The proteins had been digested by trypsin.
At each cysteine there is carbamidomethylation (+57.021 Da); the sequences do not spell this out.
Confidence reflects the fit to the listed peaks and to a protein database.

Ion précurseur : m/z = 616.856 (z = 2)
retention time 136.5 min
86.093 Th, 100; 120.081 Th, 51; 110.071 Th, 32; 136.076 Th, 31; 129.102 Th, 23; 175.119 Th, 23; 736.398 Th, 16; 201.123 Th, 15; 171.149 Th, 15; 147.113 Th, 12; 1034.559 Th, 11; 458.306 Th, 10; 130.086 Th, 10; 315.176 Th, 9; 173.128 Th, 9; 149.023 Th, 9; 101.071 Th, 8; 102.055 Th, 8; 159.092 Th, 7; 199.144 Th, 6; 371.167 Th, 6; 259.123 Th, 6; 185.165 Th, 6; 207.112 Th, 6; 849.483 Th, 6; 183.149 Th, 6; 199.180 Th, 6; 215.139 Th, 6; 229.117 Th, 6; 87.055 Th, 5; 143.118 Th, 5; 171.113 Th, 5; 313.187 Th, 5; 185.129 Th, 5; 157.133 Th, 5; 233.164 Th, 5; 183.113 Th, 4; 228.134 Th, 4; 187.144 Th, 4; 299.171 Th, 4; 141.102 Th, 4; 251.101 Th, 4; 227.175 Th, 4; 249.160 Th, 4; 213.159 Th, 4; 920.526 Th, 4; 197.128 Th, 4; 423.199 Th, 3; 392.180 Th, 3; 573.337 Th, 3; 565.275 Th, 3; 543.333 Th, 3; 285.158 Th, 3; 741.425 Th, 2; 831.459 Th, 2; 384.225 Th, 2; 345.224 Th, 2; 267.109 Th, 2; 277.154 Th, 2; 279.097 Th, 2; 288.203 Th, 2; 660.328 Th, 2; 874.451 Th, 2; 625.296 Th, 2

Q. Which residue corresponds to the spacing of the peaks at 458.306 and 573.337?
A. The gap equals 115.031 and corresponds to aspartate (D), which has a residue mass of 115.027.

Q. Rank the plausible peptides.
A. VVNAIYDLLGR - almost certain

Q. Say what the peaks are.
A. 87.055 is N immonium | 136.076 is Y immonium | 171.149 is a2 | 175.119 is y1 | 199.144 is b2 | 285.158 is int(VNA) | 299.171 is int(NAI) | 313.187 is b3 | 345.224 is y3 | 384.225 is b4 | 392.180 is int(IYD) | 458.306 is y4 | 573.337 is y5 | 736.398 is y6 | 849.483 is y7 | 920.526 is y8 | 1034.559 is y9

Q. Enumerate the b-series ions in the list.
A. b2, b3 and b4.